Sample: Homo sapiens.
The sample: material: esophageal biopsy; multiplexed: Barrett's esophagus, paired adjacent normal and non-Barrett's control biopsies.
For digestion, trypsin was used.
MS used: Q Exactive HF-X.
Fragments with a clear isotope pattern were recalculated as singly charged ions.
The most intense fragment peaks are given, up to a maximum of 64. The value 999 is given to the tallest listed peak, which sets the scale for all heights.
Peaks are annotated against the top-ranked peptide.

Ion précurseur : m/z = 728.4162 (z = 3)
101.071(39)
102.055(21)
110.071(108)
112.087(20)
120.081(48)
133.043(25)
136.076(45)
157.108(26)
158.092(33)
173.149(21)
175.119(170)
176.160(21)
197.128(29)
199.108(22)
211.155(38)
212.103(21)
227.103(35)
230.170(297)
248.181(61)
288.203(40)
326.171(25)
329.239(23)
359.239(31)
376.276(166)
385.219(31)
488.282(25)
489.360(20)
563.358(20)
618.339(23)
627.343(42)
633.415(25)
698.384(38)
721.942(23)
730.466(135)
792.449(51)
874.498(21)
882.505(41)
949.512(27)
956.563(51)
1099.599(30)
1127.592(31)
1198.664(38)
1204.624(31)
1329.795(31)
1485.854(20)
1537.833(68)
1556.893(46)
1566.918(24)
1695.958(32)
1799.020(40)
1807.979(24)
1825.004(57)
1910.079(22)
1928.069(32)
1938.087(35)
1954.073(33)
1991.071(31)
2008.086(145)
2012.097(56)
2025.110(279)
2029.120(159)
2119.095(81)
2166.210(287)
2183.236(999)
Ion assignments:
ion	m/z
y(1) +R	175.119
y(3) +LA	359.239
y(4) +E	488.282
y(11)	1485.854
y(12) +A	1556.893
y(14) +LE	1799.020
y(15) +E	1928.069
b(3) +RVE	385.219
b(5) +LE	627.343
b(6) +A	698.384
b(8) +AL	882.505
b(12)	1566.918
b(13) +E	1695.958
b(14) +E	1825.004
b(15) +L	1938.087
y(1)-H2O	157.108
y(1)-NH3	158.092
b(2)-NH3(2+)	120.081
b(14)-NH3	1807.979
a(15)	1910.079
prec	2183.236
Imm-Q	101.071
Imm-E	102.055
Imm-R-NH3	112.087
intact tag	230.170
Peptide matches:
1. RVELEAALQQAK(tmt)EELAR (high)
PTMs: a TMT 6/10/11-plex tag on K12; Precursor error: -0.2 ppm; Matched intensity: 48%; Backbone bonds with an ion: 10 of 16; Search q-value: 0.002; Source protein: Keratin, type II cytoskeletal 4 (KRT4, P19013); Residues the ladder does not order: R1-V2, L4-E5, A7-L8, Q9-K12